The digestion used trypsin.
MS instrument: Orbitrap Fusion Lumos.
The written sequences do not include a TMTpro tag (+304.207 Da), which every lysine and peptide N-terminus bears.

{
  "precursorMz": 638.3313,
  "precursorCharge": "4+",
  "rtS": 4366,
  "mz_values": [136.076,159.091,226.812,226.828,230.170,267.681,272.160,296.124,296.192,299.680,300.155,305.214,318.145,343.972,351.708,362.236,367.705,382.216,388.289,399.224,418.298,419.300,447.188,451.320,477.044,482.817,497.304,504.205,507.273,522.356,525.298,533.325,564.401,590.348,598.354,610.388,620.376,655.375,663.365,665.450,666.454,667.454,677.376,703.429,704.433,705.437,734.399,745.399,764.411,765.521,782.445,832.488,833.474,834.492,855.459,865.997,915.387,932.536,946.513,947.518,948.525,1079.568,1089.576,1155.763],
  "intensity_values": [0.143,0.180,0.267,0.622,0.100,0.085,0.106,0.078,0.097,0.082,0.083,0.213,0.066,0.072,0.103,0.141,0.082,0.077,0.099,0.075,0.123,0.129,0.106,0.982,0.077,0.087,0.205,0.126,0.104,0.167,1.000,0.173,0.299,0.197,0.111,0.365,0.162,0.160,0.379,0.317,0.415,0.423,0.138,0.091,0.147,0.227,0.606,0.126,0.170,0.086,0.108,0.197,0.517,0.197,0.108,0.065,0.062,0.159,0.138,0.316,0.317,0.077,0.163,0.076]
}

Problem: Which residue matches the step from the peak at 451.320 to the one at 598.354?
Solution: The two peaks differ by 147.034; this matches methionine (M) with oxidation, residue mass 147.035.

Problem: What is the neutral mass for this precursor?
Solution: Subtract 1.00728 from the m/z and multiply the result by 4: 2549.296 Da.

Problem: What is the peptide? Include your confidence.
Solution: DSVGAVVM[+15.9949]GPYADLAEGM[+15.9949]K
Reliability: almost certain

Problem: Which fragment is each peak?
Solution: Imm-Y (136.076), y2-CH4SO 2+ (267.681), y2 2+ (299.680), internal-ADL (300.155), cleaved tag (305.214), internal-GPY (318.145), internal-PYAD (447.188), y1 (451.320), b2 (507.273), y2 (598.354), y3 (655.375), b4 (663.365), b5 (734.399), b6 (833.474), y5 (855.459), b7 (932.536), b8 (1079.568)

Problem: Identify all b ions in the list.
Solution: b2, b4, b5, b6, b7 and b8.

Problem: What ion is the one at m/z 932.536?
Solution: m/z 932.536 represents b7, namely the first 7 residues (DSVGAVV), charge 1+.